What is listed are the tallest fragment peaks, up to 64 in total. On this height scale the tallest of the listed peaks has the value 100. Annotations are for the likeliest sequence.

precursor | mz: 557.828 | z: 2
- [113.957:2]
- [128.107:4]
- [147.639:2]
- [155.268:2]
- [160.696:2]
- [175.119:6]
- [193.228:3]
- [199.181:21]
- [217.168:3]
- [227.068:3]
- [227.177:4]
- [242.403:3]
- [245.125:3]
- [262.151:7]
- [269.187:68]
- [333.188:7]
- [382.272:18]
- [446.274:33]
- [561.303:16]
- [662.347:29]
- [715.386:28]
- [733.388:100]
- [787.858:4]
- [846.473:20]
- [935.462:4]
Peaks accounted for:
ion	m/z
y1 +R	175.119
y2 +S	262.151
y3 +A	333.188
y4 +L	446.274
y5 +D	561.303
y6 +T	662.347
y7 +A	733.388
y8 +I	846.473
b2 +[Acetyl]-IL	269.187
b3 +I	382.272
y2-17	245.125
y7-18	715.386
a1	128.107
int. LI-28	199.181
int. LI	227.177
What it could be:
1) [Acetyl]-ILIATDLASR [0.99]
Modified residues: acetylation on the N-terminus; Molecular formula: C49H87N13O16; Monoisotopic mass: 1113.6394 Da; Backbone bonds with an ion: 8 of 9; Protein match: Probable ATP-dependent RNA helicase DDX43 (DDX43, Q9NXZ2); Residues: 540-549; Species: Homo sapiens; Observed mass: 1113.641 Da; Residues whose order the peaks leave open: I1-L2

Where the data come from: The sample was obtained from Homo sapiens. Proteins were cut into peptides with trypsin. Fragmentation was carried out by HCD.